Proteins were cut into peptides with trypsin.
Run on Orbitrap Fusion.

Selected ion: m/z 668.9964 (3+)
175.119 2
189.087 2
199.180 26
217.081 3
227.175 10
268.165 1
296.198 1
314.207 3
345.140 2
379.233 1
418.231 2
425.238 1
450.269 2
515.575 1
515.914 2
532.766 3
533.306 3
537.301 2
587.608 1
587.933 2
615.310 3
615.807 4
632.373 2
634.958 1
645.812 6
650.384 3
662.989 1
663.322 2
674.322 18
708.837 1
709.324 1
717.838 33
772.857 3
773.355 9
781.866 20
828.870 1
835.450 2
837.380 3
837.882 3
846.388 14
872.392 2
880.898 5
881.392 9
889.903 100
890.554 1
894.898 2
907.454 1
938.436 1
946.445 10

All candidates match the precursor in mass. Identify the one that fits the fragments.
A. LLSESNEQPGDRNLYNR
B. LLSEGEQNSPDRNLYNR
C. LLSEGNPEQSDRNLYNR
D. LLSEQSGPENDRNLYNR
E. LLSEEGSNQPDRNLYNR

LLSEQSGPENDRNLYNR, candidate D. Ion types: b and y; matched: 10 for A, 9 for B, 9 for C, 13 for D and 9 for E.

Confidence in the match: confident
What each peak is: 175.119 is y1+ | 189.087 is int SE-CO | 199.180 is a2+ | 217.081 is int SE | 227.175 is b2+ | 296.198 is b3-H2O+ | 314.207 is b3+ | 345.140 is int SEQ | 418.231 is y6++ | 425.238 is b4-H2O+ | 532.766 is y8++ | 645.812 is y10++ | 662.989 is precursor-H2O+++ | 663.322 is precursor-NH3+++ | 674.322 is y11++ | 708.837 is y12-H2O++ | 709.324 is y12-NH3++ | 717.838 is y12++ | 772.857 is y13-H2O++ | 773.355 is y13-NH3++ | 781.866 is y13++ | 835.450 is y6+ | 837.380 is y14-H2O++ | 837.882 is y14-NH3++ | 846.388 is y14++ | 880.898 is y15-H2O++ | 881.392 is y15-NH3++ | 889.903 is y15++ | 946.445 is y16++